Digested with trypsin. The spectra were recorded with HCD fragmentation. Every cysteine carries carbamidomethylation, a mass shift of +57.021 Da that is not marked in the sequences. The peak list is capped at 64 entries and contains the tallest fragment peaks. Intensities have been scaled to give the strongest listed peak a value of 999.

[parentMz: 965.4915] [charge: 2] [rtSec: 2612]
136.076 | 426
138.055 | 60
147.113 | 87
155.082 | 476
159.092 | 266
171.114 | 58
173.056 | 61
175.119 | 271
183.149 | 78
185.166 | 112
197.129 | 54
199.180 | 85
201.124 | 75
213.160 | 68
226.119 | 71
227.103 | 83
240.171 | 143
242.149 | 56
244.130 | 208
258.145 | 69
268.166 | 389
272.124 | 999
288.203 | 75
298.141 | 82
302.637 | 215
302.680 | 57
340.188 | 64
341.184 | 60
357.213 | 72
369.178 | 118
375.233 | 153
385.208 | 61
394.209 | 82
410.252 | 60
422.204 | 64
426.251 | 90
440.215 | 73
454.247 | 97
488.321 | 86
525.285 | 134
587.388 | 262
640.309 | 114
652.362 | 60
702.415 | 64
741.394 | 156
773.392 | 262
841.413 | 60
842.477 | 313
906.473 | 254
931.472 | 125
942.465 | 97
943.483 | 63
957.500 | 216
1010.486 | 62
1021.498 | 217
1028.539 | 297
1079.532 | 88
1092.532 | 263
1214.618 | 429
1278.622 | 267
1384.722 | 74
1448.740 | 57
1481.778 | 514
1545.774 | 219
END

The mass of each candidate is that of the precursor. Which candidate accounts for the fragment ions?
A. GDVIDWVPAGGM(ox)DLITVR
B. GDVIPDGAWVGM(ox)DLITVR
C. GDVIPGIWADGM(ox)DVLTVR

Answer C: GDVIPGIWADGM(ox)DVLTVR. Matched b and y ions: 9 for A, 10 for B and 15 for C.

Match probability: 99%
Labelled peaks: 175.119 [y1]; 375.233 [y3]; 488.321 [y4]; 587.388 [y5]; 702.415 [y6]; 906.473 [y8]; 1021.498 [y9]; 1092.532 [y10]; 1278.622 [y11]; 1545.774 [y14]; 773.392 [y14++]; 173.056 [b2]; 272.124 [b3]; 385.208 [b4]; 652.362 [b7]; 842.477 [y8-CH4SO]; 957.500 [y9-CH4SO]; 1028.539 [y10-CH4SO]; 1214.618 [y11-CH4SO]; 1384.722 [y13-CH4SO]; 1481.778 [y14-CH4SO]; 741.394 [y14-CH4SO++]; 244.130 [a3]; 357.213 [a4]; 268.166 [int(IPG)]; 454.247 [int(PGIW)]; 525.285 [int(PGIWA)]; 640.309 [int(PGIWAD)]; 159.092 [imm W]